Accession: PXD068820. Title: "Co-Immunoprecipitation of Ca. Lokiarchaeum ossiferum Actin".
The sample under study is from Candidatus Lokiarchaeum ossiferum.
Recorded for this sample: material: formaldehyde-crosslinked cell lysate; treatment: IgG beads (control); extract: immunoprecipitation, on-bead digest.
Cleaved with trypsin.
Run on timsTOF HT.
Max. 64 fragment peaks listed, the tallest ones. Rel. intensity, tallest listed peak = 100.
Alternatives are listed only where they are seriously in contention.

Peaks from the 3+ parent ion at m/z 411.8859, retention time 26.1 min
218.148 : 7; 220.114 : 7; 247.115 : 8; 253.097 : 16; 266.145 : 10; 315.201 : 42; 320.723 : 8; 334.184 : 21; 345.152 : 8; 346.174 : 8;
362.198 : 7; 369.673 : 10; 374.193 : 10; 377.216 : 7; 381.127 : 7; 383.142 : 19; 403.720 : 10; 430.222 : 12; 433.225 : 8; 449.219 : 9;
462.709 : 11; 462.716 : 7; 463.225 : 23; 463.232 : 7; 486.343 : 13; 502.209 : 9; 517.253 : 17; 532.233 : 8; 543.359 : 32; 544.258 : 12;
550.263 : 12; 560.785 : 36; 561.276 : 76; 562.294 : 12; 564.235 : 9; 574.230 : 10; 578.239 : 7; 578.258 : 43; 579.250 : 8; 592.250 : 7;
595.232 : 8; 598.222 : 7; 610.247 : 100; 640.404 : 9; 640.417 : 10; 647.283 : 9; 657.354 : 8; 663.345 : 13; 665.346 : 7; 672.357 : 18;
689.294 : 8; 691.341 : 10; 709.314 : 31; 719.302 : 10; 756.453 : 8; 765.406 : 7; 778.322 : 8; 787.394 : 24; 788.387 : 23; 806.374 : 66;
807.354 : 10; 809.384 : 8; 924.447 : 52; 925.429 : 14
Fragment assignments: 218.148 y(2) +AK, 315.201 y(3) +P, 430.222 y(4) +D, 672.357 y(6) +EI, 787.394 y(7) +D, 924.447 y(8) +H, 462.716 y(8)²⁺, 560.785 y(10)²⁺ +PV, 374.193 y(10)³⁺, 562.294 b(5), 691.341 b(6) +E, 346.174 b(6)²⁺, 663.345 a(6), 334.184 internal PVH, 578.258 internal PVHDE
Peptide candidates:
1) IPVHDEIDPAK: 0.99
PTMs: none | Molecular formula: C55H88N14O18 | Precursor mass error: -3.4 ppm | Matched intensity: 30% | Bond coverage: 8 of 10 | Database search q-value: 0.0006 | Species: Candidatus Lokiarchaeum | Neutral mass: 1232.636 Da